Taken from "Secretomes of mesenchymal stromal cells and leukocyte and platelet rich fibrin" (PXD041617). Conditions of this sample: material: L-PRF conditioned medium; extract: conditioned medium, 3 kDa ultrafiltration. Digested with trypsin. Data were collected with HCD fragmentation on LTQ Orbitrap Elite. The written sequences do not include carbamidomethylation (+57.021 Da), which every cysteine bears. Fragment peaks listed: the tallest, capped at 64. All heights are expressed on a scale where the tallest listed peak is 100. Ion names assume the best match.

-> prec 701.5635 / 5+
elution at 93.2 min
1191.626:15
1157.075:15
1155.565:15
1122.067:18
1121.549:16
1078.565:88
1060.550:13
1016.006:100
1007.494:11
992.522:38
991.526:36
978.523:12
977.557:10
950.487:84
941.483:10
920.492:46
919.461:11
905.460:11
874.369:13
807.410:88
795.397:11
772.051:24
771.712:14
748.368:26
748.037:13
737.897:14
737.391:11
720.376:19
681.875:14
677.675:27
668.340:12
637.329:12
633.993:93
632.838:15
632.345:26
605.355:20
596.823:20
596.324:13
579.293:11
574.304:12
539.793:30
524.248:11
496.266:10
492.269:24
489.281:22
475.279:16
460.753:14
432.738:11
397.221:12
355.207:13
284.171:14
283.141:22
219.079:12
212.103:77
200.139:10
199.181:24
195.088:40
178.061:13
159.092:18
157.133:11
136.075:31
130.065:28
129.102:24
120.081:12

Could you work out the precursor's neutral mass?
The calculation (m/z − 1.00728) × 5 returns 3502.781 Da.

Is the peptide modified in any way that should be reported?
No, none.

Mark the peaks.
y2 +HK = 284.17 | y3 +A = 355.21 | y4 +H = 492.27 | y5 +L = 605.36 | y6 +D = 720.38 | y7 +S = 807.41 | y8 +L = 920.49 | y8++ = 460.75 | y9 +A = 991.53 | y9++ = 496.27 | y10 +S = 1078.57 | y11 +L = 1191.63 | y11++ = 596.32 | y14++ +PNA = 737.39 | b2 +GH = 195.09 | b8++ = 397.22 | b9++ +A = 432.74 | b10 +L = 977.56 | b10++ = 489.28 | b11++ +T = 539.79 | b12++ +N = 596.82 | b13++ +A = 632.35 | b14++ +V = 681.88 | b19++ = 950.49 | b19+++ = 633.99 | b20++ +M = 1016.01 | b20+++ = 677.68 | b22++ +PN = 1121.55 | b22+++ = 748.04 | b23++ +A = 1157.08 | b23+++ = 771.71 | y1-H2O = 129.10 | y10-H2O = 1060.55 | b19-H2O++ = 941.48 | b20-NH3++ = 1007.49 | internal-PN = 212.10 | internal-PNA = 283.14 | y14++ M+1 = 737.90 | b22+++ M+1 = 748.37 | b23+++ M+1 = 772.05 | y9 M+1 = 992.52

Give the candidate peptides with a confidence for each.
{"GHGKKVADALTNAVAHVDDMPNALSALSDLHAHK": "99%"}

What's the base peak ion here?
m/z 1016.006, ion b20++, the first 20 residues (GHGKKVADALTNAVAHVDDM), charge 2+.

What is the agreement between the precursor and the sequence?
Theory gives m/z 701.5621; the error is then +2.0 ppm.

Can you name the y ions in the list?
y2, y3, y4, y5, y6, y7, y8, y9, y10, y11 and y14.

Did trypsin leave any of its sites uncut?
missed=2; after K4 and K5.